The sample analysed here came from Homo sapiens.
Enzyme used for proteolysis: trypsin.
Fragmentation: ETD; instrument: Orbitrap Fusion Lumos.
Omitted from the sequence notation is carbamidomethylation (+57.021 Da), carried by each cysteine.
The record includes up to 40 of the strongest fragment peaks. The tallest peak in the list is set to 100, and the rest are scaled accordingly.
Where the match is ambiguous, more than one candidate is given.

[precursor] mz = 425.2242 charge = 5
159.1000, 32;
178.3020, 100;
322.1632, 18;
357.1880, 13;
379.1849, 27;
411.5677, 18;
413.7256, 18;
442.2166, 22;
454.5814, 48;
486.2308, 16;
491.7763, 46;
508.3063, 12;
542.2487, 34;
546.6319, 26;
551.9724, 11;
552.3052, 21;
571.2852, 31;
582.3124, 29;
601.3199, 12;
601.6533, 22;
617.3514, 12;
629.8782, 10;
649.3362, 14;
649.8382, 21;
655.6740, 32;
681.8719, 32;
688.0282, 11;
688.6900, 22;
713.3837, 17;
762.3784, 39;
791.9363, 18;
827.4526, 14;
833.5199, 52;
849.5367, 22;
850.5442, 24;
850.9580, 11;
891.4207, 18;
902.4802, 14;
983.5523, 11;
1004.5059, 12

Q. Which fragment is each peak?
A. {"z10+++": 454.58, "z7++": 491.78, "c6": 762.38, "z4": 542.25, "z1": 159.10, "c15+++": 655.67, "c9++": 571.29, "c13+++": 582.31, "z3": 379.18, "z12+++": 546.63, "c14+++ M+1": 601.65, "c10++ M+1": 649.84, "c7": 891.42, "z2": 322.16, "z9+++": 411.57, "z6++": 413.73, "c11++": 713.38, "c4": 486.23, "c10++": 649.34, "z6+H": 827.45, "c3": 357.19, "c8": 1004.51, "c14+++": 601.32, "z7+H": 983.55}

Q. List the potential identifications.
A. PQNEYIELHRKRYGYR (99%)

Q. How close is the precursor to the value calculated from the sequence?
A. Calculation gives m/z 425.2246, hence an error of -1.0 ppm.

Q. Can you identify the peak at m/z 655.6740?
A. The peak at m/z 655.6740 comes from c15+++, that is, the first 15 residues (PQNEYIELHRKRYGY), charge 3+.

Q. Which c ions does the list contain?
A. c3, c4, c6, c7, c8, c9, c10, c11, c13, c14 and c15.